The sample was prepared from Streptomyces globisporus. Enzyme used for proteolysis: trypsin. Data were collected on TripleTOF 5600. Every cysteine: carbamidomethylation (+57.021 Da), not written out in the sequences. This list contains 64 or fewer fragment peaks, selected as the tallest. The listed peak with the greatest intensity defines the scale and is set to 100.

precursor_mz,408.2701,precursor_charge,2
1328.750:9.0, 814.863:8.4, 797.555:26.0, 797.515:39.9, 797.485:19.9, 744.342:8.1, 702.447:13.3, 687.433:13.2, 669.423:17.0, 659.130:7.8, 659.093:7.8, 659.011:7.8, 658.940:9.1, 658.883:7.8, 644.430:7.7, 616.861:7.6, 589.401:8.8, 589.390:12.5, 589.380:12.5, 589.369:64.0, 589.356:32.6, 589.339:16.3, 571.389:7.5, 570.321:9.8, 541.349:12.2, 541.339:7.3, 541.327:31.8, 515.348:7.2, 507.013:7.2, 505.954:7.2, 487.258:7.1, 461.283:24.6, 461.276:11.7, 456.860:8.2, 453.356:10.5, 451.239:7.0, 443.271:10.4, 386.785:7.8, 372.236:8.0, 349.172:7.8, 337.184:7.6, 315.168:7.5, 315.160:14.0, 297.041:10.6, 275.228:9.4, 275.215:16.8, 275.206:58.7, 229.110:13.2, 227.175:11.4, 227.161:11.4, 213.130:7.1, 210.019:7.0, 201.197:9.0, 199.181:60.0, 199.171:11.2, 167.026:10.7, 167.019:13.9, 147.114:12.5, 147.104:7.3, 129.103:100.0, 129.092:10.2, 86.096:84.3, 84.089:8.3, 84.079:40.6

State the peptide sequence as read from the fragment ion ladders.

From precursor m/z 408.2701 and charge 2+, the neutral mass comes to 814.526 Da.

The y ions, taken from the C-terminus, build up from water plus a proton (19.018):
y1 147.114: +128.096 = K
y2 275.206: +128.092 = K
y? 461.276: +186.070 = a gap that may be W, or A + D, or E + G (this step gives no order)
y? 589.369: +128.093 = K
y? 702.447: +113.078 = L/I
Last y ion to whole peptide (MH+): 113.09 = L/I

b fragments, read from the N-terminus, starting with one proton (1.007):
b2 227.175: +226.168 = perhaps L/I + L/I
b? 541.339: +314.164 = a gap that may be K + W (this step gives no order)
b? 669.423: +128.084 = K
Difference between MH+ less water and the last b ion: 128.10 = K

Sequence with mass gaps: LLK[186.070 Da]KK. I and L are not distinguished.

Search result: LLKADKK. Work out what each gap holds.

- AD: calculated 186.064, observed 186.070
Whole peptide: calculated 814.528 Da, measured 814.526.

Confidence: confident
What each peak is: 129.10 is y1-H2O, 86.10 is L/I immonium, 589.37 is y5, 199.18 is a2, 275.21 is y2, 669.42 is b6, 702.45 is y6, 147.11 is y1, 461.28 is y4, 227.18 is b2, 315.17 is int KAD, 541.34 is b5